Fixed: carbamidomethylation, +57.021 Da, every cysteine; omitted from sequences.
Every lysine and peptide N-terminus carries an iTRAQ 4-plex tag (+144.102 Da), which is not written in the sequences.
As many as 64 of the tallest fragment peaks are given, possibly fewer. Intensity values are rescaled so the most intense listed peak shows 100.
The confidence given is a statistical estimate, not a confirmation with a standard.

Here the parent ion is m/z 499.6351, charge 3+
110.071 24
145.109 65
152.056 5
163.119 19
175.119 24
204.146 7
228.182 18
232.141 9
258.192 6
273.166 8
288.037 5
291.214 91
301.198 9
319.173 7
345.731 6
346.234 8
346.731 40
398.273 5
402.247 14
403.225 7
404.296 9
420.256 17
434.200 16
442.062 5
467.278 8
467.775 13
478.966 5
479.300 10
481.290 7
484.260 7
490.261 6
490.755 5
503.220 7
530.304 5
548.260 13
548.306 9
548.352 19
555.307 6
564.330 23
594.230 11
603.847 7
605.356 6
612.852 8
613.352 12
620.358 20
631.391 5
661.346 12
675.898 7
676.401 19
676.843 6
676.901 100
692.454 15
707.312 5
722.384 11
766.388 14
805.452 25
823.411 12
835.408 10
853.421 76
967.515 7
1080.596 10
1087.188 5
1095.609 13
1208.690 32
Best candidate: IKCDKEK [strong]
Molecular formula: C54[13C]12H117N15[15N]4O17S | Theoretical neutral mass: 1495.8880 Da | Error: -3.0 ppm | Cleavages seen: 5 of 6 | Protein: Endoplasmin (Hsp90b1, P08113) | Position in protein: 136-142
Ion assignments: 291.214 y(1), 420.256 y(2), 692.454 y(3), 346.731 y(3)(2+), 967.515 y(5), 484.260 y(5)(2+), 620.358 y(6)(2+), 258.192 b(1), 805.452 b(4), 403.225 b(4)(2+), 603.847 b(6)(2+), 402.247 y(2)-H2O, 548.260 internal-KCD, 145.109 tag ion

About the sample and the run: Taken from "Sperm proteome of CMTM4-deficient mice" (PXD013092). The sample was sourced from Mus musculus. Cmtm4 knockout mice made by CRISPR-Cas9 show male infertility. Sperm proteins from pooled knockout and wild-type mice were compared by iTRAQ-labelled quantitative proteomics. Digestion protease: trypsin. The experiment used Q Exactive as its mass spectrometer.